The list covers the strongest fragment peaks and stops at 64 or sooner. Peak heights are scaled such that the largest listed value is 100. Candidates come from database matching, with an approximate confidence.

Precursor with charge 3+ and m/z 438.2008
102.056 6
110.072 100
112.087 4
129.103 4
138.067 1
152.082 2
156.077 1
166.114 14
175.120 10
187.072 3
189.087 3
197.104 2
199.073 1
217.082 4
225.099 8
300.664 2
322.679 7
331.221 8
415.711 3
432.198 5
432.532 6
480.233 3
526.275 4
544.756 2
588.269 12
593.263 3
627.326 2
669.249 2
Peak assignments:
- y(1), 175.120
- y(2), 331.221
- y(2)²⁺, 166.114
- y(5)²⁺, 322.679
- y(7)²⁺, 415.711
- y(8)²⁺, 480.233
- y(9)²⁺, 544.756
- y(10)²⁺, 588.269
- b(2), 225.099
- b(6), 669.249
- y(4)-NH3, 526.275
- y(5)-NH3, 627.326
- a(2), 197.104
- prec-H2O³⁺, 432.198
- internal EG, 187.072
- internal SE-CO, 189.087
- internal SE-H2O, 199.073
- internal SE, 217.082
- E immonium, 102.056
- H immonium, 110.072
- R-NH3 immonium, 112.087
- prec-H2O³⁺ 13C, 432.532
Interpretation: HSEEGETPDRR
Confidence in the match: confident, 99%
Modified residues: none
Molecular formula: C51H81N19O22
Theoretical neutral mass: 1311.5804 Da
Mass error: +0.2 ppm
Matched intensity: 94%
Protein: Histone-lysine N-methyltransferase 2B (KMT2B, Q9UMN6)
Location: 1478-1488
Neutral mass: 1311.581 Da

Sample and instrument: Source species: Homo sapiens. Experimental condition: strain: HEK293T; material: cell lysate; genotype: transient expression of GFP; treatment: GFP bait (control); medium: DMEM with 10% fetal bovine serum; extract: GFP-Trap pulldown. The peptides come from proteins digested with trypsin. The measurements used Orbitrap Fusion Lumos as the mass spectrometer and HCD for fragmentation.